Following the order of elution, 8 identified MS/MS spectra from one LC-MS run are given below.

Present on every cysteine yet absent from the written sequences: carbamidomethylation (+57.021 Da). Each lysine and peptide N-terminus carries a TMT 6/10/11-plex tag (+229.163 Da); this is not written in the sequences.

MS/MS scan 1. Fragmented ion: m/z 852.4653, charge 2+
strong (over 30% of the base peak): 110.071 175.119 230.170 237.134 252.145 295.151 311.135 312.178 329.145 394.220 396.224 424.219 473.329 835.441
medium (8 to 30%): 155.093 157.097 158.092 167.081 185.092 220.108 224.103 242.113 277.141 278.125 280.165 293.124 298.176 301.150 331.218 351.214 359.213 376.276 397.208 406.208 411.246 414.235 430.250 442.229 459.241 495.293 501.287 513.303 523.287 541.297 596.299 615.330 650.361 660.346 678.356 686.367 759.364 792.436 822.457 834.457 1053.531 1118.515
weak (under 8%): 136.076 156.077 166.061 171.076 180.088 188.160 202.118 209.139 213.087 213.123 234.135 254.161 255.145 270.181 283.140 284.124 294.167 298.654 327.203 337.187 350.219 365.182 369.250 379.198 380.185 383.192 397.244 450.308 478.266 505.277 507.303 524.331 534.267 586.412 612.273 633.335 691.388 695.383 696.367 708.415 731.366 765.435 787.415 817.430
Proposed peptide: EAANATSEDIPK
Reliability: 90%
Next best: none found
PTMs: only the fixed ones | Elemental formula: C67[13C]8H124N16[15N]2O26 | Precursor mass error: +1.0 ppm | Bonds covered: 9 of 11 | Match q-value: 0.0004 | Observed mass: 1702.916 Da
Annotation:
- 230.170: whole tag
- 331.218: a_1
- 359.213: b_1
- 376.276: y_1
- 430.250: b_2
- 473.329: y_2
- 501.287: b_3
- 586.412: y_3
- 615.330: b_4
- 686.367: b_5
- 787.415: b_6
- 1118.515: b_9

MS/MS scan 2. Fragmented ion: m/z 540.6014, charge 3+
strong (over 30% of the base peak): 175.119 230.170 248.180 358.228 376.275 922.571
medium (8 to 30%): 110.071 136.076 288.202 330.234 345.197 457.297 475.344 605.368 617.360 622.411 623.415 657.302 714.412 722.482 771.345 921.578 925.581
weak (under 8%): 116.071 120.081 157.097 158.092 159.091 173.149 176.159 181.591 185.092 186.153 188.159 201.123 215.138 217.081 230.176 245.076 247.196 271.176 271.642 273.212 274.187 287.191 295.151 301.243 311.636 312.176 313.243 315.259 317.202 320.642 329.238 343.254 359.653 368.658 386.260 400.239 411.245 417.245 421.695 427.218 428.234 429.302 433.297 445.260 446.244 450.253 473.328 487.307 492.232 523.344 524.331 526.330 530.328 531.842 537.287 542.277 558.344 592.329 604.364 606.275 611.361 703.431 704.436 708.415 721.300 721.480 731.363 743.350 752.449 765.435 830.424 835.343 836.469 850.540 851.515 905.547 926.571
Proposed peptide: DM(ox)NDNAPSIEIR
Reliability: 99%
Next best: none found
PTMs: oxidation on M2 | Elemental formula: C63[13C]4H111N18[15N]O25S | Precursor mass error: -0.0 ppm | Bonds covered: 11 of 11 | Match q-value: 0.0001 | Observed mass: 1618.782 Da
Annotation:
- 158.092: y_1-NH3
- 175.119: y_1
- 230.170: whole tag
- 271.176: y_2-NH3
- 288.202: y_2
- 317.202: a_1
- 345.197: b_1
- 417.245: y_3
- 428.234: b_2-CH4SO
- 450.253: y_8++
- 492.232: b_2
- 530.328: y_4
- 542.277: b_3-CH4SO
- 606.275: b_3
- 617.360: y_5
- 657.302: b_4-CH4SO
- 714.412: y_6
- 721.300: b_4
- 771.345: b_5-CH4SO
- 835.343: b_5

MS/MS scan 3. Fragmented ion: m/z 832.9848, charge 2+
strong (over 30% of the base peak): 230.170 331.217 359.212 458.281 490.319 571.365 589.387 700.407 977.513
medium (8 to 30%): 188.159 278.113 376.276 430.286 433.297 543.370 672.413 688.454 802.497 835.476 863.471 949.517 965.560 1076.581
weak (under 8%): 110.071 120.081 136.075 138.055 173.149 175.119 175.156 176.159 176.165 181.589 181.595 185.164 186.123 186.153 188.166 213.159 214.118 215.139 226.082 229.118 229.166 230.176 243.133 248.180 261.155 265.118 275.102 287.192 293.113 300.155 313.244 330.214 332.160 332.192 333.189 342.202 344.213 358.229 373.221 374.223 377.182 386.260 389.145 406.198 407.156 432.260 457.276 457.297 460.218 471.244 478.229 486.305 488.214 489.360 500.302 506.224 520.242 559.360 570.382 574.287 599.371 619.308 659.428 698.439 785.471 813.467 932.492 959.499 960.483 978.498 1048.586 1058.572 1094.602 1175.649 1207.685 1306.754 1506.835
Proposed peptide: EVLEYNVVGGK
Reliability: 99%
Next best: none found
PTMs: only the fixed ones | Elemental formula: C70[13C]8H127N15[15N]2O22 | Precursor mass error: -0.0 ppm | Bonds covered: 10 of 10 | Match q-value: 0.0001 | Observed mass: 1663.955 Da
Annotation:
- 136.075: immonium Y
- 185.164: int VL-CO
- 186.123: int NV-CO
- 213.159: int VL
- 214.118: int NV
- 215.139: int LE-CO
- 230.170: whole tag
- 243.133: int LE
- 265.118: int EY-CO
- 275.102: int EY-H2O
- 278.113: int YN
- 293.113: int EY
- 331.217: a_1
- 342.202: int VLE
- 359.212: b_1
- 376.276: y_1
- 377.182: int YNV
- 389.145: int EYN-H2O
- 406.198: int LEY
- 407.156: int EYN
- 430.286: a_2
- 433.297: y_2
- 458.281: b_2
- 490.319: y_3
- 506.224: int EYNV
- 520.242: int LEYN
- 543.370: a_3
- 571.365: b_3
- 589.387: y_4
- 672.413: a_4
- 688.454: y_5
- 700.407: b_4
- 785.471: y_6-NH3
- 802.497: y_6
- 835.476: a_5
- 863.471: b_5
- 949.517: a_6
- 959.499: b_6-H2O
- 960.483: b_6-NH3
- 965.560: y_7
- 977.513: b_6
- 1048.586: a_7
- 1058.572: b_7-H2O
- 1076.581: b_7
- 1094.602: y_8
- 1175.649: b_8
- 1207.685: y_9
- 1306.754: y_10

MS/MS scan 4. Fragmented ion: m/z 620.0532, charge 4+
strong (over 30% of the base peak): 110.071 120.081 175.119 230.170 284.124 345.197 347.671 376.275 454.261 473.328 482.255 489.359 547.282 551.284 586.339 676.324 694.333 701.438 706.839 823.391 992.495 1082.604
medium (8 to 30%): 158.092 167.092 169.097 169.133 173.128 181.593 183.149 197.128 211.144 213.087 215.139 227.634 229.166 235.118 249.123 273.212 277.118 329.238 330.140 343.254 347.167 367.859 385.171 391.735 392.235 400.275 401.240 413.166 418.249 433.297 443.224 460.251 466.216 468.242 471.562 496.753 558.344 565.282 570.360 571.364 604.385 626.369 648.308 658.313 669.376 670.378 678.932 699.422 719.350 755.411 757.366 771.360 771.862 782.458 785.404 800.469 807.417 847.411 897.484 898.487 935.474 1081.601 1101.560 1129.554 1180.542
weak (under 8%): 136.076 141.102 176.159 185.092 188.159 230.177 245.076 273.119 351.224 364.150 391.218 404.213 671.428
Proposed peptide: DHPDLQGHPADEIFESIGDR
Reliability: 99%
Next best: none found
PTMs: only the fixed ones | Elemental formula: C104[13C]4H162N29[15N]O37 | Precursor mass error: +0.6 ppm | Bonds covered: 16 of 19 | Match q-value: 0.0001 | Protein: Lectin, mannose-binding, 1 (LMAN1, A0A0B8RVR4) | Organism: Sus scrofa | Observed mass: 2476.184 Da
Annotation:
- 110.071: immonium H
- 120.081: immonium F
- 141.102: int PA-CO
- 158.092: y_1-NH3
- 169.097: int PA
- 175.119: y_1
- 185.092: int PD-CO
- 213.087: int PD
- 230.170: whole tag
- 235.118: int HP
- 245.076: int DE
- 249.123: int FE-CO
- 273.119: y_2-NH3
- 277.118: int FE
- 284.124: int PAD
- 330.140: y_3-NH3
- 345.197: b_1
- 347.167: y_3
- 347.671: b_4++
- 364.150: int FES
- 404.213: b_5++
- 413.166: int PADE
- 443.224: y_4-NH3
- 454.261: a_2
- 460.251: y_4
- 468.242: b_6++
- 471.562: b_11+++
- 482.255: b_2
- 496.753: b_7++
- 547.282: y_5
- 565.282: b_8++
- 648.308: int PDLQGH
- 658.313: y_6-H2O
- 676.324: y_6
- 694.333: b_4
- 706.839: b_11++
- 771.360: b_12++
- 771.862: y_14++
- 807.417: b_5
- 823.391: y_7
- 935.474: b_6
- 992.495: b_7
- 1101.560: a_8
- 1129.554: b_8
- 1180.542: y_10
Another precursor seems to contribute: STPAITLENPDIK (3+, m/z 619.70): y_1 376.275, b_2 418.249, y_2 489.359, b_4 586.339, y_3 604.385, b_5 699.422, y_4 701.438, b_6 800.469

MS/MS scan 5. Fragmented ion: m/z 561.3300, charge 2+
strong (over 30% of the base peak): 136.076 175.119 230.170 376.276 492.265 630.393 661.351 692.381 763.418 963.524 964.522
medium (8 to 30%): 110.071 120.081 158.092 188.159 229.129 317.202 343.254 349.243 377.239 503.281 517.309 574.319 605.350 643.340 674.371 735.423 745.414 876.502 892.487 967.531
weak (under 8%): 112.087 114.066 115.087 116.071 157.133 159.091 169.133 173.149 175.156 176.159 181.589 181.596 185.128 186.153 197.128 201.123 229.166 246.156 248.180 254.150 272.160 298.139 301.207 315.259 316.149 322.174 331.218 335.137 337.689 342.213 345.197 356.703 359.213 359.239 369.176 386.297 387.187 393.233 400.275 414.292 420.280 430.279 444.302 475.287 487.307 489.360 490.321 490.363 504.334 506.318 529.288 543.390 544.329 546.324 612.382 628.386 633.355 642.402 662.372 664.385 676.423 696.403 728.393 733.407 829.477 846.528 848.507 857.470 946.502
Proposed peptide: FDLSALAR
Reliability: 99%
Next best: none found
PTMs: only the fixed ones | Elemental formula: C48[13C]4H85N12[15N]O14 | Precursor mass error: +1.0 ppm | Bonds covered: 7 of 7 | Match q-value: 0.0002 | Observed mass: 1120.645 Da
Annotation:
- 112.087: immonium R-NH3
- 120.081: immonium F
- 158.092: y_1-NH3
- 175.119: y_1
- 229.129: y_2-NH3
- 230.170: whole tag
- 246.156: y_2
- 254.150: int LSA-H2O
- 272.160: int LSA
- 298.139: int DLS-H2O
- 316.149: int DLS
- 342.213: y_3-NH3
- 349.243: a_1
- 359.239: y_3
- 377.239: b_1
- 387.187: int DLSA
- 430.279: y_4
- 492.265: b_2
- 517.309: y_5
- 605.350: b_3
- 612.382: y_6-H2O
- 630.393: y_6
- 664.385: a_4
- 674.371: b_4-H2O
- 692.381: b_4
- 728.393: y_7-NH3
- 735.423: a_5
- 745.414: y_7
- 763.418: b_5
- 848.507: a_6
- 876.502: b_6

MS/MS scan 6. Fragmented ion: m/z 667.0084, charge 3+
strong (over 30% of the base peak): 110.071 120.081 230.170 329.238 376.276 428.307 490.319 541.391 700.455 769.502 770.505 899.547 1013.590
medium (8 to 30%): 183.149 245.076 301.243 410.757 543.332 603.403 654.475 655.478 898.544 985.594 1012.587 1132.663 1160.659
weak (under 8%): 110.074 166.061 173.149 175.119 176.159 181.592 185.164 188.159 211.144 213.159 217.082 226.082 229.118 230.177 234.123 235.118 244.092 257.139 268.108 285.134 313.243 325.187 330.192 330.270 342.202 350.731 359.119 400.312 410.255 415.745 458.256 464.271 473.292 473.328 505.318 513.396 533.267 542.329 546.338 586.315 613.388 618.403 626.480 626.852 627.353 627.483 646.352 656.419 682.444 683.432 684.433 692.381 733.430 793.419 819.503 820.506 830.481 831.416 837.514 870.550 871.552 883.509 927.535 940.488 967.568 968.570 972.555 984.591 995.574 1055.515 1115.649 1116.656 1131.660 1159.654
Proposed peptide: GGNQTSGIDFFITQER
Reliability: 90%
Next best: none found
PTMs: only the fixed ones | Elemental formula: C84[13C]4H136N23[15N]O29 | Precursor mass error: +1.2 ppm | Bonds covered: 9 of 15 | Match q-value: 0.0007 | Observed mass: 1998.003 Da
Annotation:
- 120.081: immonium F
- 175.119: y_1
- 230.170: whole tag
- 458.256: b_3
- 533.267: y_4
- 586.315: b_4
- 646.352: y_5
- 793.419: y_6
- 831.416: b_7
- 940.488: y_7
- 1055.515: y_8
Another precursor seems to contribute: VVLLDENFHPLNK (3+, m/z 666.06): y_1 376.276, b_2 428.307, y_2 490.319, b_3 541.391, y_3 603.403, b_4 654.475, y_4 700.455, b_5 769.502, y_5 837.514, b_6 898.544, b_7 1012.587, b_8 1159.654

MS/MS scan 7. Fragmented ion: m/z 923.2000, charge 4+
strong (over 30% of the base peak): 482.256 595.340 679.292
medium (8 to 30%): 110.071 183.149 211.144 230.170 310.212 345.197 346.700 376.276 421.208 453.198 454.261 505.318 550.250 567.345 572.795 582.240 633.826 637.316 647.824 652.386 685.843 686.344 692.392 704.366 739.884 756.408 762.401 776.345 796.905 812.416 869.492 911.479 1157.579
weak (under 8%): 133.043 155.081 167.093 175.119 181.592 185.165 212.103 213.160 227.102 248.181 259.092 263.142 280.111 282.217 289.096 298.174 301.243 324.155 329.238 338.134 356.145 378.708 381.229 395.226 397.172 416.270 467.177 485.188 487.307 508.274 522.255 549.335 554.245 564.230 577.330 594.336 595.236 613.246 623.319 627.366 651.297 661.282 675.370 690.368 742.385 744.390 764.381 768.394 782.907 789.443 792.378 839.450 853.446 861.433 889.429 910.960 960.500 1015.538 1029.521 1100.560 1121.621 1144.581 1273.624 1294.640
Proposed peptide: VSPNELCAGHLAGGIDSCQGDSGGPLVCFEK
Reliability: 99%
Next best: none found
PTMs: only the fixed ones | Elemental formula: C150[13C]8H251N41[15N]2O52S3 | Precursor mass error: +0.5 ppm | Bonds covered: 21 of 30 | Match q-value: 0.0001 | Observed mass: 3688.771 Da
Annotation:
- 110.071: immonium H
- 133.043: immonium C(cam)
- 212.103: int GGP
- 230.170: whole tag
- 289.096: int CAG
- 301.243: a_1
- 310.212: int PLV
- 329.238: b_1
- 376.276: y_1
- 416.270: b_2
- 487.307: y_2-H2O
- 505.318: y_2
- 627.366: b_4
- 647.824: b_10++
- 652.386: y_3
- 704.366: b_11++
- 739.884: b_12++
- 756.408: b_5
- 768.394: b_13++
- 796.905: b_14++
- 812.416: y_4
- 853.446: b_15++
- 869.492: b_6
- 910.960: b_16++
- 911.479: y_5
- 1029.521: b_7
- 1100.560: b_8
- 1121.621: y_7
- 1157.579: b_9
- 1294.640: b_10

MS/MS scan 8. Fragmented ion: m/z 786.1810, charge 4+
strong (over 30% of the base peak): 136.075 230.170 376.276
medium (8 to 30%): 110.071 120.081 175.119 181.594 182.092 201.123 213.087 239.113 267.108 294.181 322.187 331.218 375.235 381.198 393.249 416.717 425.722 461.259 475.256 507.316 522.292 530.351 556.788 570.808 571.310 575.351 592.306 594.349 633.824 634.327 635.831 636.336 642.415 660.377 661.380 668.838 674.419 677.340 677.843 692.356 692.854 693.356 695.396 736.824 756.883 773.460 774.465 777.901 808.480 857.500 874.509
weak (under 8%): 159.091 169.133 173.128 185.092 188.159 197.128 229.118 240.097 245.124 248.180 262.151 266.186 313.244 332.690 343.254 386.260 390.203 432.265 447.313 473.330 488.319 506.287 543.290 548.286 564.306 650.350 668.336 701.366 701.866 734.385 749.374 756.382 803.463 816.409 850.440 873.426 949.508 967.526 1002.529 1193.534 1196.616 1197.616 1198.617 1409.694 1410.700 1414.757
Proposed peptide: THSHSAVYATSLSPPVVEQIITSMK
Reliability: 99%
Next best: none found
PTMs: only the fixed ones | Elemental formula: C134[13C]8H231N33[15N]2O42S | Precursor mass error: +0.1 ppm | Bonds covered: 11 of 24 | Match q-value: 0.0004 | Observed mass: 3140.695 Da
Annotation:
- 110.071: immonium H
- 136.075: immonium Y
- 230.170: whole tag
- 294.181: int PPV
- 331.218: b_1
- 376.276: y_1
- 381.198: b_5-H2O++
- 390.203: b_5++
- 393.249: int PPVV
- 416.717: b_6-H2O++
- 425.722: b_6++
- 475.256: b_7++
- 507.316: y_2
- 522.292: int PPVVE
- 556.788: b_8++
- 592.306: b_9++
- 594.349: y_3
- 633.824: b_10-H2O++
- 634.327: b_10-H2O++ isotope
- 650.350: int PPVVEQ
- 677.340: b_11-H2O++
- 677.843: b_11-H2O++ isotope
- 695.396: y_4
- 808.480: y_5
- 850.440: b_6
- 949.508: b_7
Another precursor seems to contribute: TTIDLTHEENQYSIGNLKPDTEYEVSLISR (5+, m/z 785.61): y_1 175.119, y_2 262.151, y_3 375.235, b_2 432.265, y_4 488.319, y_5 575.351, b_4 660.377, y_6 674.419, b_5 773.460, y_7 803.463, b_6 874.509, y_10 1196.616

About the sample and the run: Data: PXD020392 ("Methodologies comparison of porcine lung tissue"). Sample source (organism): Sus scrofa domesticus. The study compares lung proteomes of control pigs and pigs that breathed hydrogen sulfide, using this as a test case for MS2, SPS-MS3 and real-time-search MS3 acquisition of TMT-labelled peptides. All conditions are pooled in one TMT 11-plex, so each run holds a mix of control and H2S samples and differs only in acquisition method. The sample: material: lung tissue; tmt mix: control and hydrogen sulfide inhalation lung samples; fraction: fraction 4. Enzyme used for proteolysis: trypsin. Run on Orbitrap Fusion Lumos, fragmented with HCD.